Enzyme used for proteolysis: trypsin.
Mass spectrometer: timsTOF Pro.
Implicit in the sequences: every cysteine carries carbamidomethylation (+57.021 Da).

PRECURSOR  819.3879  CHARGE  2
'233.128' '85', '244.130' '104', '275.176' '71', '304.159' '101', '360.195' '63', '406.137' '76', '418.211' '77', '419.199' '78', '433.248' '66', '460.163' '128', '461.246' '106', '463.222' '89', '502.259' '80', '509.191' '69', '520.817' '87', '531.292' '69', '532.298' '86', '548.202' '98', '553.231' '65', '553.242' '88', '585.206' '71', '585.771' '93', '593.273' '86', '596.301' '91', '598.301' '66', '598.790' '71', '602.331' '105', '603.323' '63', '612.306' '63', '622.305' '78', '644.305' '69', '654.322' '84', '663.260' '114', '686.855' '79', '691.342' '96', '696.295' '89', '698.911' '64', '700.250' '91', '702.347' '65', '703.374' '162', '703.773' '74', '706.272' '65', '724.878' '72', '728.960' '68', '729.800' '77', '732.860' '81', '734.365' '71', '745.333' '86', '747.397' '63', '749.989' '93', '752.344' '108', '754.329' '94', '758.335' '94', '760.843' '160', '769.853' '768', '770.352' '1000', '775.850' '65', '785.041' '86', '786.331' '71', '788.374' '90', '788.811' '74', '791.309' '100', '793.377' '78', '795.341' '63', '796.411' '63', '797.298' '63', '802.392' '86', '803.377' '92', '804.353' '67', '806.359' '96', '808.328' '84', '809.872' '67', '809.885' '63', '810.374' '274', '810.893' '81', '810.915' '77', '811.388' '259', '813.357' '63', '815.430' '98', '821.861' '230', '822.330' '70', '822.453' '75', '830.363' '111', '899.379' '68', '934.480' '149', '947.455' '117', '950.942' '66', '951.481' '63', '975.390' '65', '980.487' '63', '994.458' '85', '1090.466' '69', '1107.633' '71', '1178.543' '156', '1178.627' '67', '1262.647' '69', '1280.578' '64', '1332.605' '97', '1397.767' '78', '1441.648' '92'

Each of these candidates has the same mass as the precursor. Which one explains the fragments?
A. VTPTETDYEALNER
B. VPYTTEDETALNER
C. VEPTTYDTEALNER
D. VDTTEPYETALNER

B
The matched b and y ions number 5 for A, 12 for B, 8 for C and 7 for D.

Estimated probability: 99%
Peak annotations:
304.16 → y2
360.20 → b3
418.21 → y3
433.25 → a4
461.25 → b4
463.22 → internal-PYTT
531.29 → y4
602.33 → y5
691.34 → b6
703.37 → y6
760.84 → y13-H2O++
769.85 → y13++
770.35 → y13++ isotope
806.36 → b7
810.37 → parent-H2O++
810.89 → parent-NH3++
947.46 → y8
1441.65 → y12